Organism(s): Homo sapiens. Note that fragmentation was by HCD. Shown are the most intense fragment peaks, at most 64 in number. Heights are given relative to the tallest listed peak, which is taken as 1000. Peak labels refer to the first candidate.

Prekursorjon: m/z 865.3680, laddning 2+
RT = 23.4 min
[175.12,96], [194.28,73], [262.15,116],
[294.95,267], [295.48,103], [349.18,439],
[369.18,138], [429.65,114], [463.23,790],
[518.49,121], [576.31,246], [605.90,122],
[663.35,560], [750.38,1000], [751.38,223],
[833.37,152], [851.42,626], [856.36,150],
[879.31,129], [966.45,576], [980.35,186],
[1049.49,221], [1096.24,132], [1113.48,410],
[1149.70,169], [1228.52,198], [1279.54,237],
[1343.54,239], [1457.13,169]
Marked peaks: 175.12 -> y1 +R, 262.15 -> y2 +S, 349.18 -> y3 +S, 463.23 -> y4 +N, 576.31 -> y5 +L, 663.35 -> y6 +S, 750.38 -> y7 +S, 851.42 -> y8 +T, 966.45 -> y9 +D, 1113.48 -> y10 +M[+15.9949], 1228.52 -> y11 +D, 1343.54 -> y12 +D, 879.31 -> b8, 980.35 -> b9 +T, 1279.54 -> y12-CH4SO, 369.18 -> b4-H2O, 833.37 -> parent-CH4SO^2, 856.36 -> parent-H2O^2
Interpretation: LGSEDDM[+15.9949]DTSSLNSSR
Estimated probability: 0.99
Other candidates: -
Mods: oxidation on M7; Chemical formula: C65H108N20O33S; Mass error: +6.1 ppm; Bonds covered: 12 of 15